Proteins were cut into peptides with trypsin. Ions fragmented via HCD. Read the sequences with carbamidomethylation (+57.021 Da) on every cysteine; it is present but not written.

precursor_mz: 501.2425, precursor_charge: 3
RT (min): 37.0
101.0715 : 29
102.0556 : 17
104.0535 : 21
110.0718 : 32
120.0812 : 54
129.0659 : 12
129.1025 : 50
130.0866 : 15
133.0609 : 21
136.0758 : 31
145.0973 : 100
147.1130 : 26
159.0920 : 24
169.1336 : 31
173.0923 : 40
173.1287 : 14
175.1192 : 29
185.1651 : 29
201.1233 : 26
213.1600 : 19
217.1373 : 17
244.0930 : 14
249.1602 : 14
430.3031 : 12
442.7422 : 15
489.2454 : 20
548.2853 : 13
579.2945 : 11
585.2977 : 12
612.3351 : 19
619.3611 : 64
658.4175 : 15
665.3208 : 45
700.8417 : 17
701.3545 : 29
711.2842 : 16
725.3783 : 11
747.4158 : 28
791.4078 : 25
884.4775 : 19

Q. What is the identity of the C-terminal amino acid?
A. Arginine (R).

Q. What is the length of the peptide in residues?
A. Residues: 13.

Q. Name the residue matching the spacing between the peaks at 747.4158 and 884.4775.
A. Delta = 137.0617; match: histidine (H) (residue mass 137.0589).

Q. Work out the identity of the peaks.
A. 175.1192: y1 | 619.3611: y5 | 747.4158: y6 | 884.4775: y7 | 442.7422: y7^2+ | 579.2945: y9^2+ | 665.3208: y11^2+ | 700.8417: y12^2+ | 173.0923: b2 | 145.0973: a2 | 129.0659: int. AG | 173.1287: int. SL-CO | 201.1233: int. SL | 244.0930: int. AGD | 101.0715: imm Q | 110.0718: imm H | 120.0812: imm F | 159.0920: imm W

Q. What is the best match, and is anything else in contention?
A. TAGDSWHQPSLFR 0.99

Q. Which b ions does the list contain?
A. b2.

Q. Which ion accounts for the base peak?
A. The identity of the m/z 145.0973 peak is a2: the first 2 residues (TA), charge 1+, minus CO.

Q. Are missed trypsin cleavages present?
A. It has none.

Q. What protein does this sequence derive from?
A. Vasculin-like protein 1 (GPBP1L1, Q9HC44), residues 61 to 73.